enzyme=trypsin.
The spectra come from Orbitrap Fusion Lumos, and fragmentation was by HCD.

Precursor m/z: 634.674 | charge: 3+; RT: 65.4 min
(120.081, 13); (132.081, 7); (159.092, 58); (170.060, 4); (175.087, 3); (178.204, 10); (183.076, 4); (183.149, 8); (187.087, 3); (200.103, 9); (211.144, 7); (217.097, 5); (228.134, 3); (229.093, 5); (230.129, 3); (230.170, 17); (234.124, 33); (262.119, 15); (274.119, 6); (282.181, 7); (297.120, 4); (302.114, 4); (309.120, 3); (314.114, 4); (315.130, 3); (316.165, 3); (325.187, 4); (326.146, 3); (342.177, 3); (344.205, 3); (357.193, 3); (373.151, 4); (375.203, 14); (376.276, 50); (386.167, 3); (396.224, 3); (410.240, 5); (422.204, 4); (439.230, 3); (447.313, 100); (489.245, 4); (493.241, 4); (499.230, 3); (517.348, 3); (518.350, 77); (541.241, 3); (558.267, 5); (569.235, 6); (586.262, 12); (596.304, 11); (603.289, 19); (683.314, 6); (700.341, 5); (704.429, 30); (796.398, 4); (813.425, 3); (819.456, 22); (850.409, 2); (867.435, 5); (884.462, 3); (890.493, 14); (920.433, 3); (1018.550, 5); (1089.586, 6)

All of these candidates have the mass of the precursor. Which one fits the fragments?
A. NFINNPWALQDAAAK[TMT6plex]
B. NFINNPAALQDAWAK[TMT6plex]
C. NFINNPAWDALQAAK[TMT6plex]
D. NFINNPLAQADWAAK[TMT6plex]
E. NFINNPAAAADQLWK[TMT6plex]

D, sequence NFINNPLAQADWAAK[TMT6plex]. Matched b and y ions by option: 8 for A, 9 for B, 8 for C, 15 for D and 6 for E.

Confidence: firm, 99%
What each peak is: 447.313 = y2, 518.350 = y3, 159.092 = imm. W, 376.276 = y1, 234.124 = a2, 704.429 = y4, 819.456 = y5, 603.289 = b5, 230.170 = tag ion, 262.119 = b2, 375.203 = b3, 890.493 = y6, 120.081 = imm. F, 586.262 = b5-NH3, 596.304 = internal PLAQAD, 200.103 = internal AQ, 183.149 = internal PL-CO, 282.181 = internal PLA, 211.144 = internal PL, 274.119 = internal DW-CO, 1089.586 = y8, 683.314 = b6-NH3, 410.240 = internal PLAQ, 867.435 = b8-NH3, 700.341 = b6, 229.093 = internal NN, 1018.550 = y7, 796.398 = b7-NH3, 302.114 = internal DW, 489.245 = b4, 325.187 = internal NPL, 373.151 = internal ADW, 315.130 = internal QAD, 342.177 = internal INN, 326.146 = internal NNP, 386.167 = internal AQAD, 344.205 = y4-NH3++, 439.230 = internal INNP, 884.462 = b8, 396.224 = internal NPLA, 228.134 = internal IN, 813.425 = b7, 357.193 = b3-H2O